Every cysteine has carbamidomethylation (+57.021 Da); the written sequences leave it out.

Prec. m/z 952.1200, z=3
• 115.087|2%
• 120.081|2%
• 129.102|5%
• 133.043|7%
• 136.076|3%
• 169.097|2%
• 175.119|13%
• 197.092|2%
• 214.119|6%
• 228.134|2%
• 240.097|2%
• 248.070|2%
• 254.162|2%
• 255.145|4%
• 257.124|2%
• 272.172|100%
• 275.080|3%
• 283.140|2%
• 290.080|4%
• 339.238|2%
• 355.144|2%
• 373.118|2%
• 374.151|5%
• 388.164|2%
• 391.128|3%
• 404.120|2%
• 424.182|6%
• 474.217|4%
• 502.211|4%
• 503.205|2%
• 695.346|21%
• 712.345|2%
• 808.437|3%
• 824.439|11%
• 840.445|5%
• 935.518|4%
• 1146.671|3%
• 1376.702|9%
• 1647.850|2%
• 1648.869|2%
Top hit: VNCETSCVQQPPCFPLKIPPNDPR with an M+1 precursor
Confidence: fairly high, 85%
Not ruled out: none close
Elemental formula: C122H193N35O38S3
Explained intensity: 84%
Bonds covered: 8 of 23
Organism: Homo sapiens
Neutral mass: 2853.338 Da (M+1 peak)
Order not shown by the fragments: V1-N2, E4-Q10, P11-F14, P15-K17, P19-D22
Fragment annotation:
175.119,y1
272.172,y2
695.346,y6
808.437,y7
1146.671,y10
1647.850,y14
824.439,y14^2
214.119,b2
374.151,b3
254.162,y2-H2O
255.145,y2-NH3
197.092,b2-NH3
228.134,int. VQ
248.070,int. SC
257.124,int. QQ
275.080,int. NC
290.080,int. CE
339.238,int. PLK
355.144,int. PPC
373.118,int. CET-H2O
388.164,int. CVQ
391.128,int. CET
404.120,int. NCE
424.182,int. PPND
502.211,int. PPCF
712.345,int. PPCFPL
120.081,immonium F
133.043,immonium C(cam)

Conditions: Species sampled: Homo sapiens. The sample: material: peripheral blood mononuclear cells; treatment: untreated control; extract: nuclear proteins; method: Q Exactive LC-MS/MS. Fragmentation used: HCD.